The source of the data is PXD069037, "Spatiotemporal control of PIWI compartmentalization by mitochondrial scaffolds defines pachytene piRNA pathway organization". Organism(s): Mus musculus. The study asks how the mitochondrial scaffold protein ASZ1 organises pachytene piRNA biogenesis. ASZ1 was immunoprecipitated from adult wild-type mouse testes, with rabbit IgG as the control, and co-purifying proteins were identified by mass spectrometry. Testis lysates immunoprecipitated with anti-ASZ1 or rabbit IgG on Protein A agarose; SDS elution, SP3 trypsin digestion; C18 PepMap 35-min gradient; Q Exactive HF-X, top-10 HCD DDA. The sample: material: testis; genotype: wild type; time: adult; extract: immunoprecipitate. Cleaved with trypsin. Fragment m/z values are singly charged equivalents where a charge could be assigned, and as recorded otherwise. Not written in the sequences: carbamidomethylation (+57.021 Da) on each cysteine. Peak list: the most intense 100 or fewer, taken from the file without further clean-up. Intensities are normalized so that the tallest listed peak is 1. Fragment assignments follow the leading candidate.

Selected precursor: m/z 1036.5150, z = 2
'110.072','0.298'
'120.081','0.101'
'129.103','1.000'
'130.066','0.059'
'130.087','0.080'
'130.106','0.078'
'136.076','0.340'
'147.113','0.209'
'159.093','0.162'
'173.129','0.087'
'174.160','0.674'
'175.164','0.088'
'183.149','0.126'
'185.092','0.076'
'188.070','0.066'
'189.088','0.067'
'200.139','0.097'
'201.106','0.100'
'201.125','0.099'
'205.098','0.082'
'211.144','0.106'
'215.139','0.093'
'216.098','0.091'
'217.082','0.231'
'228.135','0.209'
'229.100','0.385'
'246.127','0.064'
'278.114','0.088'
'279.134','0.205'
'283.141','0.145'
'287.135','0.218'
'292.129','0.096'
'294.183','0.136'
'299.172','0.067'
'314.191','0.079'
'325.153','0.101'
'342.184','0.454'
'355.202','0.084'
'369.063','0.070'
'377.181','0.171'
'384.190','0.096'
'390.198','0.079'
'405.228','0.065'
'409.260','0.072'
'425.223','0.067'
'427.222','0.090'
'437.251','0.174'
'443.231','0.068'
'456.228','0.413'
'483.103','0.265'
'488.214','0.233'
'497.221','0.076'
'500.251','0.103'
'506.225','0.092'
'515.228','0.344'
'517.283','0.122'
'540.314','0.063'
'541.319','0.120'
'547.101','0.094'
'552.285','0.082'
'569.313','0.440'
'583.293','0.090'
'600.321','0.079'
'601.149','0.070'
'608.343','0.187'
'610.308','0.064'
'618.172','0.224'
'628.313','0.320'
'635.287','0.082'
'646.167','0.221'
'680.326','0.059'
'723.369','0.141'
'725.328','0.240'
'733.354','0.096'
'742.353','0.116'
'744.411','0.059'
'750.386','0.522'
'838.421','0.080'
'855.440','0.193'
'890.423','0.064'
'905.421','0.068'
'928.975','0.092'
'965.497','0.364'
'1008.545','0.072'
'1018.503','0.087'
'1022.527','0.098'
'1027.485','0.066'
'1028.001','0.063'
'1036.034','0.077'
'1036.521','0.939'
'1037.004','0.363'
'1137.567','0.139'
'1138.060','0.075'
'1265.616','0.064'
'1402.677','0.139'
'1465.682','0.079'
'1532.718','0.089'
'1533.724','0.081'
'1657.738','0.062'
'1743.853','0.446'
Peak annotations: 110.072 Imm-H, 120.081 Imm-F, 129.103 y1-H2O, 130.087 y1-NH3, 130.106 y1-H2O M+1, 147.113 y1, 159.093 Imm-W, 189.088 a2, 217.082 b2, 294.183 y2, 427.222 b4, 540.314 b5, 608.343 y5, 1028.001 prec-NH3++, 1036.521 prec++, 1532.718 y12, 1533.724 y12 M+1
Hits:
1. SELPIMHQDWLNGKEFK 70%